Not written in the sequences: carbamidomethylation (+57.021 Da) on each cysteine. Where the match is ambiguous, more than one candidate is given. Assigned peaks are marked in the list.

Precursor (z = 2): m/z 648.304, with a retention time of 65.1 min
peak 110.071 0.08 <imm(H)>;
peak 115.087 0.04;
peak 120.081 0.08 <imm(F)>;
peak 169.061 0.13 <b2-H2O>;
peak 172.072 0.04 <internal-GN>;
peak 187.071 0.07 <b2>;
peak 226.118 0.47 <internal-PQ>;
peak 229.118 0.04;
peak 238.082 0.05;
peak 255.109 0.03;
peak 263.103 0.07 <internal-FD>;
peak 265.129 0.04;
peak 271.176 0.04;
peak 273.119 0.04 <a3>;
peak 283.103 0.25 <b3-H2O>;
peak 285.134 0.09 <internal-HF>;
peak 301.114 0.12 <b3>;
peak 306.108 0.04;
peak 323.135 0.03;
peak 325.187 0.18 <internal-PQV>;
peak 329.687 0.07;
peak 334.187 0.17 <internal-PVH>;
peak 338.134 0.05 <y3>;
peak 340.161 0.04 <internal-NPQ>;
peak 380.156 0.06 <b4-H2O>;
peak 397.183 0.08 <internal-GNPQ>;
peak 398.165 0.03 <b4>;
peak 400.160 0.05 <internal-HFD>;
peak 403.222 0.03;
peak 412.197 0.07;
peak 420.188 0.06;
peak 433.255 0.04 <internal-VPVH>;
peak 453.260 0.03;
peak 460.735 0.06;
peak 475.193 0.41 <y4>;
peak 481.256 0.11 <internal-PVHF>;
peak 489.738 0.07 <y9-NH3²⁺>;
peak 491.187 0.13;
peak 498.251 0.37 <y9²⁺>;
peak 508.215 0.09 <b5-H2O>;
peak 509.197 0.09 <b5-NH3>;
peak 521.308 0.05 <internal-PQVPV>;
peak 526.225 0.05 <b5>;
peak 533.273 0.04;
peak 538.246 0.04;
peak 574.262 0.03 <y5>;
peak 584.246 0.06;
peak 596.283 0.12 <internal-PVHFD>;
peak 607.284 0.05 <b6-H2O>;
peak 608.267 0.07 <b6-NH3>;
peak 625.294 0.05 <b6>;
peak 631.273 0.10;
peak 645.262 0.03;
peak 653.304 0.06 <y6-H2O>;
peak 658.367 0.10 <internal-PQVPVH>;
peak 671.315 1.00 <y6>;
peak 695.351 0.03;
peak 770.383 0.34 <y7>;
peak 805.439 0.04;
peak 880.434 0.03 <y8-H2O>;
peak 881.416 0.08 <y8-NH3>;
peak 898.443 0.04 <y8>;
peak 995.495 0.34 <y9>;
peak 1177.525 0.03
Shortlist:
#1 EGNPQVPVHFDG (prob. 0.99)
Mods: none | Molecular formula: C57H82N16O19 | Theoretical neutral mass: 1294.5942 Da | Share of listed intensity explained: 83% | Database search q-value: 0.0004 | Protein: Ribonuclease 4 (RNASE4, P34096) | Position in protein: 136-147 | Protein's organism: Homo sapiens | Termini: one end was not made by the enzyme | Stretches of unproven order: E1-G2, F10-G12

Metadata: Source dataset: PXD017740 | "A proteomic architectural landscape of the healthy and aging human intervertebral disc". The biological source of the sample is Homo sapiens. Sample details: material: intervertebral disc; extract: 4M guanidine hydrochloride extract, tryptic peptides; fraction: high pH reversed-phase fraction 2. The sample was digested using trypsin. The instrument was Orbitrap Fusion Lumos, and the fragmentation method was HCD.